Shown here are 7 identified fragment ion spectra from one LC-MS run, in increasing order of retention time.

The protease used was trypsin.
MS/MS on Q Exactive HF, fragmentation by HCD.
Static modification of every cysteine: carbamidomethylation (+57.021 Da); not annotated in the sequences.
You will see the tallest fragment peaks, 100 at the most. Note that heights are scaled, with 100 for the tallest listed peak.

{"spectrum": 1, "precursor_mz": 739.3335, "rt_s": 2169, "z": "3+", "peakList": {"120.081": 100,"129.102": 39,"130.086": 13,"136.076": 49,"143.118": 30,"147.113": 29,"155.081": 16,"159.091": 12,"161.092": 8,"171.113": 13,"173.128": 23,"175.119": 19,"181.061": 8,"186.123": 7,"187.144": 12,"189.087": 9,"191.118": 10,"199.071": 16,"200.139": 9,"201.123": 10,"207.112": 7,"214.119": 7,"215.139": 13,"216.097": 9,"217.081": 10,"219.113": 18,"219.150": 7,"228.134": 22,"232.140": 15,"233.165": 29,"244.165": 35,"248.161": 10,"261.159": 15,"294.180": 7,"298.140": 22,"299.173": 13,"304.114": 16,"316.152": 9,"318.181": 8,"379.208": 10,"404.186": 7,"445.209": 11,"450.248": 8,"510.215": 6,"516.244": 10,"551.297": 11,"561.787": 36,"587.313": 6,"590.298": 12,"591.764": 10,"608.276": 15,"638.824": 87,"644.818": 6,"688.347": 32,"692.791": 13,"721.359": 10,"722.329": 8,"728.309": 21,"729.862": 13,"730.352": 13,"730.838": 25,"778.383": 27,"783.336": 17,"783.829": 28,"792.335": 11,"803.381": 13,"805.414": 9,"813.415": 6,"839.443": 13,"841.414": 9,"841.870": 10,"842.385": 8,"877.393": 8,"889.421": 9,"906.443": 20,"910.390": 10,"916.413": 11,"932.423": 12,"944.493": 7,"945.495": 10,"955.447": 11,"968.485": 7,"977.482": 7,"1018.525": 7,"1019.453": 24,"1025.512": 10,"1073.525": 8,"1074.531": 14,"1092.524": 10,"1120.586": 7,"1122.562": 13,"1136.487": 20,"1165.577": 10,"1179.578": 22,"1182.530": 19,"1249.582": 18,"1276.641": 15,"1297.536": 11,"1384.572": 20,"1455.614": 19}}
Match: ESVFAVQASDYSEDHTAFGR
Chance of being right: 0.99
Precursor mass error: -1.4 ppm | Matched intensity: 38%
Peak assignments: [(120.081, "immonium F"), (136.076, "immonium Y"), (175.119, "y1"), (189.087, "a2"), (199.071, "b2-H2O"), (217.081, "b2"), (232.140, "y2"), (298.140, "b3-H2O"), (299.173, "internal AVQ"), (316.152, "b3"), (318.181, "internal VFA"), (379.208, "y3"), (445.209, "b4-H2O"), (450.248, "y4"), (516.244, "b5-H2O"), (551.297, "y5"), (591.764, "y10 2+"), (688.347, "y6"), (692.791, "y12 2+"), (728.309, "y13 2+"), (783.336, "y14-H2O 2+"), (783.829, "y14-NH3 2+"), (792.335, "y14 2+"), (803.381, "y7"), (841.870, "y15 2+"), (877.393, "y16 2+"), (910.390, "b17-H2O 2+"), (932.423, "y8"), (1019.453, "y9"), (1182.530, "y10"), (1297.536, "y11"), (1384.572, "y12"), (1455.614, "y13")]

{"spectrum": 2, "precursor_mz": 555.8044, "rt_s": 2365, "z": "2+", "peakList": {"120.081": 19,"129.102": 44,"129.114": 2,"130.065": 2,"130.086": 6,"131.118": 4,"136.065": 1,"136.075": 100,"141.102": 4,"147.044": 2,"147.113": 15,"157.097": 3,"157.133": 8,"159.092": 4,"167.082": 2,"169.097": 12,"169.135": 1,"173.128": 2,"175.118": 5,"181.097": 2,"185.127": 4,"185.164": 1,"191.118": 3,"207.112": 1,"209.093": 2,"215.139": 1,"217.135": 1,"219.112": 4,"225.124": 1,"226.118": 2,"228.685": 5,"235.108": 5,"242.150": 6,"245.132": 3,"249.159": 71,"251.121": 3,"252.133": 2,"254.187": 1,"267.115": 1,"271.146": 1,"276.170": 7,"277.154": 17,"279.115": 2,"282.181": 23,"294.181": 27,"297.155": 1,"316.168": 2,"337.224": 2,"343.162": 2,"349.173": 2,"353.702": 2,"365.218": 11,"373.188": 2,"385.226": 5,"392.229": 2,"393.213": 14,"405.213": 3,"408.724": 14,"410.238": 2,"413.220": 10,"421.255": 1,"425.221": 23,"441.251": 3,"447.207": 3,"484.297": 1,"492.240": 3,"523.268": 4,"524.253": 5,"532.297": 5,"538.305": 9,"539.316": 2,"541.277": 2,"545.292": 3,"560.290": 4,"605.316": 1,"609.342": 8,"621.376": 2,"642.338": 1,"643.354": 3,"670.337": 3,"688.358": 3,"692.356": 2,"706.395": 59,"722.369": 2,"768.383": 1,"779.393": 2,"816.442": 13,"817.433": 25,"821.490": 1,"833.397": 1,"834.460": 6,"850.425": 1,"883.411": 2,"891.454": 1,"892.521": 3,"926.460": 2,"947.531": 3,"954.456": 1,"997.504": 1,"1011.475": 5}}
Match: YLQPAIMFK
Chance of being right: 0.99
Precursor mass error: -0.1 ppm | Matched intensity: 73%
Peak assignments: [(120.081, "immonium F"), (129.102, "y1-H2O"), (130.086, "y1-NH3"), (136.075, "immonium Y"), (141.102, "internal PA-CO"), (147.113, "y1"), (157.133, "internal AI-CO"), (169.097, "internal PA"), (185.127, "internal AI"), (217.135, "internal IM-CO"), (226.118, "internal QP"), (242.150, "internal LQ"), (245.132, "internal IM"), (249.159, "a2"), (251.121, "internal MF-CO"), (276.170, "y2-H2O"), (277.154, "b2"), (279.115, "internal MF"), (282.181, "internal PAI"), (294.181, "y2"), (297.155, "internal QPA"), (316.168, "internal AIM"), (353.702, "y6 2+"), (405.213, "b3"), (410.238, "internal LQPA"), (413.220, "internal PAIM"), (425.221, "y3"), (538.305, "y4"), (560.290, "internal PAIMF"), (609.342, "y5"), (706.395, "y6"), (817.433, "b7"), (834.460, "y7"), (947.531, "y8")]

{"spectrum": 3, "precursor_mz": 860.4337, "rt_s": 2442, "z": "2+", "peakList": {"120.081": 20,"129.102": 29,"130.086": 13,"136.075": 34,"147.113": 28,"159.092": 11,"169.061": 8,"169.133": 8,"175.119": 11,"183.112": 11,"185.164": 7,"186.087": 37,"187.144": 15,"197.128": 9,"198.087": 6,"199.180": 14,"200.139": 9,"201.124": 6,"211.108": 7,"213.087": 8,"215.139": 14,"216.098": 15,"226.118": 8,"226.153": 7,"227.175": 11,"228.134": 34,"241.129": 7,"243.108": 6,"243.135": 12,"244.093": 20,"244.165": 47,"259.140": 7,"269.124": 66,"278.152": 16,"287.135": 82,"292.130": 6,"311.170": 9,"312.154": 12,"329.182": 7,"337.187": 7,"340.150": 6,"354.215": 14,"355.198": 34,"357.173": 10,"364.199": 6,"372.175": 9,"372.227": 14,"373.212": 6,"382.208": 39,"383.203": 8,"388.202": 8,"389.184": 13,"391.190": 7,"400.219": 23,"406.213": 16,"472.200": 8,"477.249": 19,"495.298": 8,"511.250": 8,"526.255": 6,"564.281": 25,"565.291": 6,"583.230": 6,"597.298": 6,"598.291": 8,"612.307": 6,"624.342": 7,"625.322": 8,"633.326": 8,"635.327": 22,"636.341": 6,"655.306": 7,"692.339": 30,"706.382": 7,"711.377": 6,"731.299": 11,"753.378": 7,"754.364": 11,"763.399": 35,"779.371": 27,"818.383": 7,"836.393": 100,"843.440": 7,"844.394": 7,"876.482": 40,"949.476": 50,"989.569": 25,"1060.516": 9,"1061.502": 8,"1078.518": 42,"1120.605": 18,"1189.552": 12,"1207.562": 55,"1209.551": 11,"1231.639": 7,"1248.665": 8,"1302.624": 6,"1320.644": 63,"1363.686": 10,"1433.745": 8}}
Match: ANTILEELGSGASAQMK
Chance of being right: 0.99
Precursor mass error: +1.1 ppm | Matched intensity: 58%
Peak assignments: [(129.102, "y1-H2O"), (130.086, "y1-NH3"), (147.113, "y1"), (169.061, "b2-NH3"), (186.087, "b2"), (187.144, "internal TI-CO"), (197.128, "internal TI-H2O"), (198.087, "internal NT-H2O"), (199.180, "internal IL-CO"), (215.139, "internal TI"), (216.098, "internal NT"), (227.175, "internal IL"), (243.135, "internal LE"), (259.140, "a3"), (269.124, "b3-H2O"), (278.152, "y2"), (287.135, "b3"), (311.170, "internal NTI-H2O"), (329.182, "internal NTI"), (372.175, "internal LEE"), (382.208, "b4-H2O"), (388.202, "y3-H2O"), (389.184, "y3-NH3"), (400.219, "b4"), (406.213, "y3"), (477.249, "y4"), (564.281, "y5"), (625.322, "b6-NH3"), (692.339, "y7"), (753.378, "b7-H2O"), (754.364, "b7-NH3"), (779.371, "y8"), (818.383, "y9-H2O"), (836.393, "y9"), (949.476, "y10"), (1060.516, "y11-H2O"), (1061.502, "y11-NH3"), (1078.518, "y11"), (1189.552, "y12-H2O"), (1207.562, "y12"), (1302.624, "y13-H2O"), (1320.644, "y13")]

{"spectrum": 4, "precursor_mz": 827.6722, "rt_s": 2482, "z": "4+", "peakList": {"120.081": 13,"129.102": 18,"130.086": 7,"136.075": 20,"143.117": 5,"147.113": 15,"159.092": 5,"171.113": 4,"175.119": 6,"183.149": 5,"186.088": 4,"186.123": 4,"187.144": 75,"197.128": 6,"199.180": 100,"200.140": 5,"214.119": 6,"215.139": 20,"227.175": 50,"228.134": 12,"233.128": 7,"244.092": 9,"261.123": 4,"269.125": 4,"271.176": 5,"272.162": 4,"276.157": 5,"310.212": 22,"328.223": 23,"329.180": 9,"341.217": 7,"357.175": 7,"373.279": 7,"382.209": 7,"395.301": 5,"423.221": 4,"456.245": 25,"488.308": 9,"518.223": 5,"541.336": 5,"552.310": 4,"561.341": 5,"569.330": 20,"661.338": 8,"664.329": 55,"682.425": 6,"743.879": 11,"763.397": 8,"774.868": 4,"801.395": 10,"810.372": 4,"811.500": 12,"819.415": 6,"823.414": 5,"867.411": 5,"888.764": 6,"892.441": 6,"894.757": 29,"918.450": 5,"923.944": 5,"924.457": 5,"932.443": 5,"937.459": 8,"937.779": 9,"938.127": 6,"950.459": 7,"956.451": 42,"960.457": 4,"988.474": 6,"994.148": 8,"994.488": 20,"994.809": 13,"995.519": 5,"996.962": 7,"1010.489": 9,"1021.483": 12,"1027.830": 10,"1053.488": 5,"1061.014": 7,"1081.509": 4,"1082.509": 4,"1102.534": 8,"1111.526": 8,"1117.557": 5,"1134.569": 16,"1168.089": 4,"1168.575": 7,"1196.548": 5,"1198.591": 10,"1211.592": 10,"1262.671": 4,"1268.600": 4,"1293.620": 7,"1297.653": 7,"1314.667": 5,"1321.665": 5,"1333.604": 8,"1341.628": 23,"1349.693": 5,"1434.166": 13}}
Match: LITIGGAPYSTLKEFDDHSKLEEVPGSFEK
Chance of being right: 0.99
Precursor mass error: -1.9 ppm | Matched intensity: 65%
Peak assignments: [(120.081, "immonium F"), (129.102, "y1-H2O"), (130.086, "y1-NH3"), (136.075, "immonium Y"), (143.117, "internal IG-CO"), (147.113, "y1"), (171.113, "internal IG"), (186.088, "internal GGA"), (187.144, "internal IT-CO"), (197.128, "internal VP"), (199.180, "a2"), (215.139, "internal IT"), (227.175, "b2"), (228.134, "internal IGG"), (233.128, "internal PY-CO"), (261.123, "internal PY"), (272.162, "internal TIG"), (276.157, "y2"), (310.212, "b3-H2O"), (328.223, "b3"), (329.180, "internal TIGG"), (382.209, "y7 2+"), (423.221, "y3"), (518.223, "internal PGSFE"), (664.329, "y6"), (743.879, "y13 2+"), (763.397, "y7"), (801.395, "y14 2+"), (823.414, "prec-NH3 4+"), (892.441, "y8"), (894.757, "y23 3+"), (918.450, "y24 3+"), (932.443, "y16 2+"), (937.459, "y25 3+"), (956.451, "y26 3+"), (994.148, "y27 3+"), (994.488, "y27 3+ M+1"), (996.962, "y17 2+"), (1021.483, "y9"), (1027.830, "y28 3+"), (1061.014, "y18 2+"), (1117.557, "y19 2+"), (1134.569, "y10"), (1168.089, "y20 2+"), (1211.592, "y21 2+"), (1262.671, "y11"), (1349.693, "y12")]

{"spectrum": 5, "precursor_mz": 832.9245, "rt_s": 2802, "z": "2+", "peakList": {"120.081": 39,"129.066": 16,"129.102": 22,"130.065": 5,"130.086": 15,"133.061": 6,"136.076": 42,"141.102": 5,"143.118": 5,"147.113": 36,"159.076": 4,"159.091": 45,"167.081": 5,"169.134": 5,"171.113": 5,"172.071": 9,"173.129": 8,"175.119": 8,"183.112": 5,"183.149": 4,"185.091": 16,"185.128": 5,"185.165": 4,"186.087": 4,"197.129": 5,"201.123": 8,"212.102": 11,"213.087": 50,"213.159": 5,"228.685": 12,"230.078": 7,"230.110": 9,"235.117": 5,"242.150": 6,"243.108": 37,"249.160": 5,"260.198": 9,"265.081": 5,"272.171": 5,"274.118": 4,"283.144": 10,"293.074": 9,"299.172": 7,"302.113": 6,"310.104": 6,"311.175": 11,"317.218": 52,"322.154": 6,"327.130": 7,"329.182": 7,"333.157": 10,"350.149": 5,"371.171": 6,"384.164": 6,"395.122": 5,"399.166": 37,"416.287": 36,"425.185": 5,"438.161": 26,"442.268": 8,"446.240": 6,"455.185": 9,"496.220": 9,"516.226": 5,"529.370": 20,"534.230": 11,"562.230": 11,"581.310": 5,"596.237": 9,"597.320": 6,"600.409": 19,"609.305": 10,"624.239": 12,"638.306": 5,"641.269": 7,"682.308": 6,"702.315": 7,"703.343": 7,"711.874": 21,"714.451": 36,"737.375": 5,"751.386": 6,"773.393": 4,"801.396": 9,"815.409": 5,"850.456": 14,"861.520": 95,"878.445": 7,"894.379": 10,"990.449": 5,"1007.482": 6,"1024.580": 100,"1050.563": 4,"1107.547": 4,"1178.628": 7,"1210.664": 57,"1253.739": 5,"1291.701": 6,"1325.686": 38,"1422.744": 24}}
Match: AGNPDWYFNALVGLK
Chance of being right: 0.99
Precursor mass error: -0.8 ppm | Matched intensity: 75%
Peak assignments: [(120.081, "immonium F"), (129.066, "b2"), (129.102, "y1-H2O"), (130.086, "y1-NH3"), (136.076, "immonium Y"), (143.118, "internal GL-CO"), (147.113, "y1"), (159.091, "immonium W"), (171.113, "internal GL"), (172.071, "internal GN"), (185.091, "internal PD-CO"), (185.128, "internal AL"), (185.165, "internal LV-CO"), (186.087, "internal NA"), (212.102, "internal NP"), (213.087, "internal PD"), (213.159, "internal LV"), (243.108, "b3"), (260.198, "y2"), (274.118, "internal DW-CO"), (299.172, "internal NAL"), (302.113, "internal DW"), (317.218, "y3"), (322.154, "b4-H2O"), (327.130, "internal NPD"), (333.157, "internal FNA"), (350.149, "internal WY"), (399.166, "internal PDW"), (416.287, "y4"), (425.185, "internal YFN"), (438.161, "b5-NH3"), (446.240, "internal FNAL"), (455.185, "b5"), (496.220, "internal YFNA"), (529.370, "y5"), (562.230, "internal PDWY"), (597.320, "y10-NH3 2+"), (600.409, "y6"), (624.239, "b6-NH3"), (641.269, "b6"), (711.874, "y12 2+"), (714.451, "y7"), (861.520, "y8"), (1024.580, "y9"), (1210.664, "y10"), (1325.686, "y11"), (1422.744, "y12")]

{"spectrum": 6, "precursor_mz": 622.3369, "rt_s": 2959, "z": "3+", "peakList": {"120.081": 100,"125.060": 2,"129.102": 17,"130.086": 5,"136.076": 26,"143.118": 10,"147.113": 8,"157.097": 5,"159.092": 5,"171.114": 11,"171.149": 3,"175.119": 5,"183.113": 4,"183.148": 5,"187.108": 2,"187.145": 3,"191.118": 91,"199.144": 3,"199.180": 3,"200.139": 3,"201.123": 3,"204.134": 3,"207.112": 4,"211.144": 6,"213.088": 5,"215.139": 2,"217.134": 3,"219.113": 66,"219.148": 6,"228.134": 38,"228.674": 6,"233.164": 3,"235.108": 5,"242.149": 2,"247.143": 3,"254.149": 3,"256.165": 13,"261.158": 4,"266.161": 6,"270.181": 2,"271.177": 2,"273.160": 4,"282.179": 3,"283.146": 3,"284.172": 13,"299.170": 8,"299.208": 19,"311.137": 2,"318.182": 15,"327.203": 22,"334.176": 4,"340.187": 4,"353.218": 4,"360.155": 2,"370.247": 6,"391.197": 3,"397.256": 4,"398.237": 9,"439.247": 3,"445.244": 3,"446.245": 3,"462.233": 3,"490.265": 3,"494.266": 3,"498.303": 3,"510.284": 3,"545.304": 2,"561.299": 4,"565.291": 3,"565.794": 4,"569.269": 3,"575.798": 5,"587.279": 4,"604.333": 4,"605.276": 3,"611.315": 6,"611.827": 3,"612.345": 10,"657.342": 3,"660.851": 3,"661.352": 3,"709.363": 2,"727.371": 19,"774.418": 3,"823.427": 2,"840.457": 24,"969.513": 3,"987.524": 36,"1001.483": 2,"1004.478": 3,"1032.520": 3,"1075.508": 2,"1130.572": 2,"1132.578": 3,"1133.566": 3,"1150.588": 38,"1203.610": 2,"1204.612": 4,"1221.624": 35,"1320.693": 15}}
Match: AFVAGVVAYFLDNTLHK
Chance of being right: 0.99
Precursor mass error: +0.3 ppm | Matched intensity: 79%
Peak assignments: [(120.081, "immonium F"), (129.102, "y1-H2O"), (130.086, "y1-NH3"), (136.076, "immonium Y"), (143.118, "internal VA-CO"), (147.113, "y1"), (157.097, "internal GV"), (171.114, "internal VA"), (171.149, "internal VV-CO"), (187.145, "internal TL-CO"), (191.118, "a2"), (199.144, "internal VV"), (207.112, "internal AY-CO"), (215.139, "internal TL"), (219.113, "b2"), (219.148, "internal FV-CO"), (228.134, "internal VAG"), (233.164, "internal FL-CO"), (235.108, "internal AY"), (247.143, "internal FV"), (256.165, "internal GVV"), (261.158, "internal FL"), (266.161, "y2-H2O"), (270.181, "internal VVA"), (283.146, "internal YF-CO"), (284.172, "y2"), (311.137, "internal YF"), (318.182, "b3"), (327.203, "internal VAGV"), (334.176, "internal VAY"), (397.256, "y3"), (494.266, "y8 2+"), (498.303, "y4"), (545.304, "b6"), (575.798, "y9 2+"), (611.315, "y10 2+"), (612.345, "y5"), (660.851, "y11 2+"), (661.352, "y11 2+ M+1"), (709.363, "y6-H2O"), (727.371, "y6"), (774.418, "y14 2+"), (823.427, "y7-NH3"), (840.457, "y7"), (969.513, "y8-H2O"), (987.524, "y8"), (1132.578, "y9-H2O"), (1133.566, "y9-NH3"), (1150.588, "y9"), (1203.610, "y10-H2O"), (1221.624, "y10"), (1320.693, "y11")]

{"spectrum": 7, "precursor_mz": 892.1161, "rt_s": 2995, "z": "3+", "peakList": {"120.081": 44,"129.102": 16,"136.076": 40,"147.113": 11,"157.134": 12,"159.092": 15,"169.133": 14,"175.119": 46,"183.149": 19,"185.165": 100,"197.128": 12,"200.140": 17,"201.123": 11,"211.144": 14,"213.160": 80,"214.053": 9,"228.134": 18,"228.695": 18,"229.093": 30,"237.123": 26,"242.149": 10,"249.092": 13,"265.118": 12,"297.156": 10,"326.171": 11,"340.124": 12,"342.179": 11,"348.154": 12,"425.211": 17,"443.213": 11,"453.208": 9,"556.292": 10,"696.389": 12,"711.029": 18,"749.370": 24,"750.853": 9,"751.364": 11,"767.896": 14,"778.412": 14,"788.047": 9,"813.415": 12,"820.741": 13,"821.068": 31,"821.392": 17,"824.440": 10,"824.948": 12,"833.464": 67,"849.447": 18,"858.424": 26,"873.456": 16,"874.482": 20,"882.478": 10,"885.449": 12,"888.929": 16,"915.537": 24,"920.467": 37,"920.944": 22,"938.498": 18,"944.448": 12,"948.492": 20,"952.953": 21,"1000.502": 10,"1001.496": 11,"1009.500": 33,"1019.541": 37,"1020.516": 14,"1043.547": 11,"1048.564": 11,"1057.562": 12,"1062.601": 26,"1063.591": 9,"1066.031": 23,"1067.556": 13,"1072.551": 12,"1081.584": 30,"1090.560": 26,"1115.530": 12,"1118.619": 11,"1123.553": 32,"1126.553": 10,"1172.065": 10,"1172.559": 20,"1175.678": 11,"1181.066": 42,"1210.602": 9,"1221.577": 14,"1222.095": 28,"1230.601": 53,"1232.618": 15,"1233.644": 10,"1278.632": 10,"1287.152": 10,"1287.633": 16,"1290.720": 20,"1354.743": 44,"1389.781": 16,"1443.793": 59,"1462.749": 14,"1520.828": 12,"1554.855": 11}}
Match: TYTM[+15.9949]PVTASWMVDLFGNLLSQKR
Chance of being right: 0.85
Other possibilities: something unlisted, probability 0.15
Precursor mass error: -1.1 ppm | Matched intensity: 18%
Peak assignments: [(120.081, "immonium F"), (136.076, "immonium Y"), (159.092, "immonium W"), (175.119, "y1"), (237.123, "a2"), (265.118, "b2"), (348.154, "b3-H2O"), (915.537, "y8"), (1062.601, "y9"), (1081.584, "y19 2+"), (1175.678, "y10"), (1278.632, "y22-NH3 2+"), (1287.152, "y22 2+"), (1290.720, "y11"), (1389.781, "y12"), (1520.828, "y13")]